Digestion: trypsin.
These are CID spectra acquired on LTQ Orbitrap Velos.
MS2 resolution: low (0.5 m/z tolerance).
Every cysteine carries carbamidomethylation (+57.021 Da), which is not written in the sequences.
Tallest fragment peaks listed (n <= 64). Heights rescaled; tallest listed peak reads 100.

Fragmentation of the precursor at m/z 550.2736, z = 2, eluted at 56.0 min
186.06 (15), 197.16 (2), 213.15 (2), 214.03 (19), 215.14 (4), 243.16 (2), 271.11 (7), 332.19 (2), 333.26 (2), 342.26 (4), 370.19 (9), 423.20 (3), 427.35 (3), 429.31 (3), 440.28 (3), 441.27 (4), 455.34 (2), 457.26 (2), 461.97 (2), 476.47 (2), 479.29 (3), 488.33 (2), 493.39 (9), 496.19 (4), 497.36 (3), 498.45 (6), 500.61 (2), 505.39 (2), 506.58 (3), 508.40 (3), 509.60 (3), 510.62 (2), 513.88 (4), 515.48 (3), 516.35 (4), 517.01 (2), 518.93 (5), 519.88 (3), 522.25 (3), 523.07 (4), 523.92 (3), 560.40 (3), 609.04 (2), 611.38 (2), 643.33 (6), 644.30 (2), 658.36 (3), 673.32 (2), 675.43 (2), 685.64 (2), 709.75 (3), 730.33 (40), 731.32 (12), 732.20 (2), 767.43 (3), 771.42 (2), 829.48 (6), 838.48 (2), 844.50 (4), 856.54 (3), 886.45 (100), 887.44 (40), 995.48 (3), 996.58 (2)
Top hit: NVGVSFYADK
Match confidence: 0.99
Modified residues: none; Molecular formula: C50H74N12O16; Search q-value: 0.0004; Precursor neutral mass: 1098.533 Da; Residues the ladder does not order: D9-K10
Fragment annotation:
a2 186.06
b2-NH3 197.16
b2 214.03
a3 243.16
b3 271.11
y3 333.26
a4 342.26
b4 370.19
b5-NH3 440.28
b5 457.26
y4-NH3 479.29
y9²⁺ 493.39
y4 496.19
y5 643.33
y5 isotope 644.30
y6 730.33
y6 isotope 731.32
b7 767.43
y7 829.48
b8 838.48
y8 886.45
y8 isotope 887.44